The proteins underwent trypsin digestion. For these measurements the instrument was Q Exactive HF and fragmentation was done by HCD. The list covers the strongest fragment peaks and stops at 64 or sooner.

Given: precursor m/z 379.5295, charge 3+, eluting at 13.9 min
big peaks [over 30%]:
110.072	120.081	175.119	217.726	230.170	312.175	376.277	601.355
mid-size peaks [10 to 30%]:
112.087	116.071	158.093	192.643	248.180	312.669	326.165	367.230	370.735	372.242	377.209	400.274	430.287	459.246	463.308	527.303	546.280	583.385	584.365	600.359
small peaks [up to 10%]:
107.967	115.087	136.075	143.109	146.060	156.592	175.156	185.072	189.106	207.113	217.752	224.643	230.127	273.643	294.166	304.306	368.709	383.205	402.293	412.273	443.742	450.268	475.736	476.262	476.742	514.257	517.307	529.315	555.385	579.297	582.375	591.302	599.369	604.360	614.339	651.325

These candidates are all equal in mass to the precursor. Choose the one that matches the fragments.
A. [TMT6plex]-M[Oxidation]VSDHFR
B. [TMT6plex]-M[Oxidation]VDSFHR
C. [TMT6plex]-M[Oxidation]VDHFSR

[TMT6plex]-M[Oxidation]VDSFHR, choice B.

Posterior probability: 0.99
Peaks accounted for:
ion	m/z
y1	175.119
y2	312.175
y2(2+)	156.592
y3	459.246
y3(2+)	230.127
y4	546.280
y4(2+)	273.643
b1	377.209
b3	591.302
y1-NH3	158.093
y2-H2O	294.166
b2-CH4SO	412.273
b3-CH4SO	527.303
b4-CH4SO	614.339
imm. H	110.072
imm. R-NH3	112.087
imm. F	120.081
whole tag	230.170